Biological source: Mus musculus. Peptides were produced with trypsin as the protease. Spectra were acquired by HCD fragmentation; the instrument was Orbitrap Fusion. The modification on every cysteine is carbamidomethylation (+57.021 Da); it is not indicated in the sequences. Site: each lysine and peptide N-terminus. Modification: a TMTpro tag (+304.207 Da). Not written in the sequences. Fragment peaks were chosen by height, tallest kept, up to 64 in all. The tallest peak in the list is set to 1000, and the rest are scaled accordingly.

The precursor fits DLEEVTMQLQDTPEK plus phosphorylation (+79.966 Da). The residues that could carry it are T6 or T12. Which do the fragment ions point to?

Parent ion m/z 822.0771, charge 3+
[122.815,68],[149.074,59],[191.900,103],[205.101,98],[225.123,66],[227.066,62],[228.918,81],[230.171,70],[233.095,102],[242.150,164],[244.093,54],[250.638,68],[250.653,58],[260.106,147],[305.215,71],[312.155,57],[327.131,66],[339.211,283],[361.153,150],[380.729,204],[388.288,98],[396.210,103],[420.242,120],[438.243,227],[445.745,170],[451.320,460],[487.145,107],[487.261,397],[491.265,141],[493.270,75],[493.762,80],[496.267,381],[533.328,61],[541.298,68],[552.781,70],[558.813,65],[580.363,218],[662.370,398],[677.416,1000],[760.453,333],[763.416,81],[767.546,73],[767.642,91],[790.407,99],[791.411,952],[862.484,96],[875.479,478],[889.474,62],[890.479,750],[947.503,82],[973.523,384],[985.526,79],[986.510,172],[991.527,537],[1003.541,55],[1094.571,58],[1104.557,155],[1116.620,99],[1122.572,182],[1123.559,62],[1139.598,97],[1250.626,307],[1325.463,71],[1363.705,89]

ion(s): b6 at 991.527, b7 at 1122.572 and b8 at 1250.626 | fits: T12 | does not fit: T6. The site of modification is T12; the peptide is DLEEVTMQLQDT[Phospho]PEK.

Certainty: 99%
Peak annotations: int. TM-CO at 205.101; int. TM at 233.095; int. QL at 242.150; int. QD at 244.093; int. MQ at 260.106; cleaved tag at 305.215; y3++ at 339.211; int. TMQ at 361.153; y4-H3PO4++ at 380.729; b1 at 420.242; y5-H3PO4++ at 438.243; y1 at 451.320; b2 at 533.328; y7-H3PO4++ at 558.813; y2 at 580.363; b3 at 662.370; y3 at 677.416; y4-H3PO4 at 760.453; a4 at 763.416; b4 at 791.411; a5 at 862.484; y5-H3PO4 at 875.479; b5 at 890.479; b6-H2O at 973.523; b6 at 991.527; y6-H3PO4 at 1003.541; a7 at 1094.571; b7-H2O at 1104.557; y7-H3PO4 at 1116.620; b7 at 1122.572; b8 at 1250.626; b9 at 1363.705